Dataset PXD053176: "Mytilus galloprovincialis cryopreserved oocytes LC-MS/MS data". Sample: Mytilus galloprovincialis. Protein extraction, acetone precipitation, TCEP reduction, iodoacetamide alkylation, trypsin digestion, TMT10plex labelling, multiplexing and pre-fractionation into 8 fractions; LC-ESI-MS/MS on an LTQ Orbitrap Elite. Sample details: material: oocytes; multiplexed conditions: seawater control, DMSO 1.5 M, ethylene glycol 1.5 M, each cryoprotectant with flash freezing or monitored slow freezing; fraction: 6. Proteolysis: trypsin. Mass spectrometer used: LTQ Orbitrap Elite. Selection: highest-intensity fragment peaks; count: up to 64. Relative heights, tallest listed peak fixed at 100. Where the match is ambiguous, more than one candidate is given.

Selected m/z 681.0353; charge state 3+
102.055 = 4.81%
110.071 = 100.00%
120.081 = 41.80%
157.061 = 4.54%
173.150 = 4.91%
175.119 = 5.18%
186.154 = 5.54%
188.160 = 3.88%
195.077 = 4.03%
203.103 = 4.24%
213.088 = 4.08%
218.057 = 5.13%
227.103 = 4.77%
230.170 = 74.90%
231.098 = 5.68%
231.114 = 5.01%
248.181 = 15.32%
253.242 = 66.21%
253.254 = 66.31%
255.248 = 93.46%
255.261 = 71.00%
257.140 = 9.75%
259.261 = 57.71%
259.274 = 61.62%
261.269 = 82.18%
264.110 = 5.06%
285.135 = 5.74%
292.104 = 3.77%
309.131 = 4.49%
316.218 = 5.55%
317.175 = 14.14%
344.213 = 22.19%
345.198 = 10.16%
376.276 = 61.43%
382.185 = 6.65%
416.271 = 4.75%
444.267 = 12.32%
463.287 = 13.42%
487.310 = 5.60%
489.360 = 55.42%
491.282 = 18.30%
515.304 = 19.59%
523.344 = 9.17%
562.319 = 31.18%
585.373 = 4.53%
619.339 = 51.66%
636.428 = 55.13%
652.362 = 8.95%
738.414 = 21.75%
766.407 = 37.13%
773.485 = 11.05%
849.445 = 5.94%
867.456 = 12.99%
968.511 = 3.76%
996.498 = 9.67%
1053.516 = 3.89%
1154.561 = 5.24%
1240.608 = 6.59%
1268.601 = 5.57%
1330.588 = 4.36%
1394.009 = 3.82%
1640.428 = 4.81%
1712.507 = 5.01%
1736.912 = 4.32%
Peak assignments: 376.276 (y1 +K(tmt)) | 489.360 (y2 +I) | 636.428 (y3 +F) | 773.485 (y4 +H) | 444.267 (y5^2 +N) | 849.445 (y13^2) | 344.213 (b1 +(tmt)-N) | 491.282 (b2 +F) | 562.319 (b3 +A) | 619.339 (b4 +G) | 766.407 (b5 +F) | 867.456 (b6 +T) | 996.498 (b7 +E) | 1154.561 (b9 +TG) | 1268.601 (b10 +N) | 316.218 (a1) | 463.287 (a2) | 738.414 (a5) | 1240.608 (a10) | 203.103 (int. TE-28) | 213.088 (int. TE-18) | 231.098 (int. TE) | 257.140 (int. HF-28) | 285.135 (int. HF) | 309.131 (int. GNH) | 102.055 (imm E) | 110.071 (imm H) | 120.081 (imm F) | 230.170 (whole tag)
Potential peptides: {"(tmt)-NFAGFTETGNHFIK(tmt)": 0.99}
Elemental formula: C89[13C]8H143N21[15N]2O25
Monoisotopic mass: 2040.0835 Da
Precursor mass error: +0.3 ppm
Cleavages seen: 12 of 13
Protein match: Thioredoxin domain-containing protein 5 (MGAL_10B041593, A0A8B6BT38)
Position in protein: 157-170
Neutral mass: 2040.084 Da
Stretches of unproven order: T8-G9